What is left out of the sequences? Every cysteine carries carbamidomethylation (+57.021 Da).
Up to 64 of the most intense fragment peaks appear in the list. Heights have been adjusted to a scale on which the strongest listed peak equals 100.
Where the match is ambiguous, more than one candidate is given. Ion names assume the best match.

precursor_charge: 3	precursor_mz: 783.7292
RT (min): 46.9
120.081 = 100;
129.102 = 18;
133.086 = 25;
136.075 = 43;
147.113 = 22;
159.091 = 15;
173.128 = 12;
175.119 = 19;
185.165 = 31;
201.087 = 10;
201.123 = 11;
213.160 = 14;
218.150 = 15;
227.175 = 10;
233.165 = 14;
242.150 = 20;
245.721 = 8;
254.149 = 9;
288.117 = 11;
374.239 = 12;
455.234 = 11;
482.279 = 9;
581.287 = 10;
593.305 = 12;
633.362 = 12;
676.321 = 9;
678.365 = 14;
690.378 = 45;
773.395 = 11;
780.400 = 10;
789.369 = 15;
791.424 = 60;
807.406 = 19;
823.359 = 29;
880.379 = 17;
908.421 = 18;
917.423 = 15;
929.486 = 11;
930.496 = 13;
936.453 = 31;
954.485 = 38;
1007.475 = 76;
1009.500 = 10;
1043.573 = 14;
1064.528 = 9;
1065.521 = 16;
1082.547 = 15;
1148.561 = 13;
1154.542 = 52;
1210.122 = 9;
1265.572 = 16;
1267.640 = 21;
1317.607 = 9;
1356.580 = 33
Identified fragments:
- y1, 147.113
- y2, 218.150
- y4, 374.239
- y7, 633.362
- y8, 690.378
- y9, 791.424
- y10, 954.485
- y11, 1082.547
- b5, 593.305
- b7, 823.359
- b8, 936.453
- b9, 1007.475
- b10, 1154.542
- b11, 1267.640
- y1-H2O, 129.102
- y11-H2O, 1064.528
- y11-NH3, 1065.521
- a2, 201.123
- internal LQ, 242.150
- imm. F, 120.081
- imm. Y, 136.075
Top hit: VELNHDDIAFLQYTGGTTGVAK [very high]
Monoisotopic mass: 2348.1648 Da; Error: +0.4 ppm; Backbone bonds with an ion: 13 of 21; Source protein: Long-chain-fatty-acid--CoA ligase (fadD-1, Q5ZV86); Residues: 201-222; Taxon: Legionella pneumophila; Order not fixed by the main ion series: V1-H5, G16-T18, G19-V20

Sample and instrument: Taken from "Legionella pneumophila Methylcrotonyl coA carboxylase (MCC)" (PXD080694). Species listed for the study: Legionella pneumophila subsp. pneumophila and Legionella pneumophila subsp. pneumophila str. Philadelphia 1. The sample: strain: Philadelphia 1 (ATCC 33152); extract: StrepXT affinity purification, SDS-PAGE gel band. The sample was digested using trypsin. Acquired on Orbitrap Exploris 240.